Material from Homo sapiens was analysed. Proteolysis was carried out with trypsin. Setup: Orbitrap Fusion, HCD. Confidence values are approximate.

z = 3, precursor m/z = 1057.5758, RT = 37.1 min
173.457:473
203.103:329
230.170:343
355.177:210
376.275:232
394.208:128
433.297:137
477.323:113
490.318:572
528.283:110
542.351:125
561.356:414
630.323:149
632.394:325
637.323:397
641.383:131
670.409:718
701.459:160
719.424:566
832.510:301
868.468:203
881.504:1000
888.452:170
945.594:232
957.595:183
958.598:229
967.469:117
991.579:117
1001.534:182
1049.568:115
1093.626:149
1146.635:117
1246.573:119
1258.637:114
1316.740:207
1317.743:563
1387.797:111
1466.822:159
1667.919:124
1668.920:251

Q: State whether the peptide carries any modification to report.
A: Yes. Modification list: a TMT 6/10/11-plex tag on the N-terminus and a TMT 6/10/11-plex tag on K26.

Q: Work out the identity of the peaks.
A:
376.275 → y1
433.297 → y2
490.318 → y3
561.356 → y4
632.394 → y5
719.424 → y6
832.510 → y7
945.594 → y8
542.351 → b3
670.409 → b4
881.504 → b6
1387.797 → b11
394.208 → internal PPAQ
230.170 → intact tag

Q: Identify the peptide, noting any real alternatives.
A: [TMT6plex]-AQLQPNPPAQLANYEFDVLISAAGGK[TMT6plex] 0.99

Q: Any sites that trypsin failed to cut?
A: None were missed.

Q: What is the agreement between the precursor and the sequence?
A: The calculated m/z is 1057.5799, so the error is -3.8 ppm.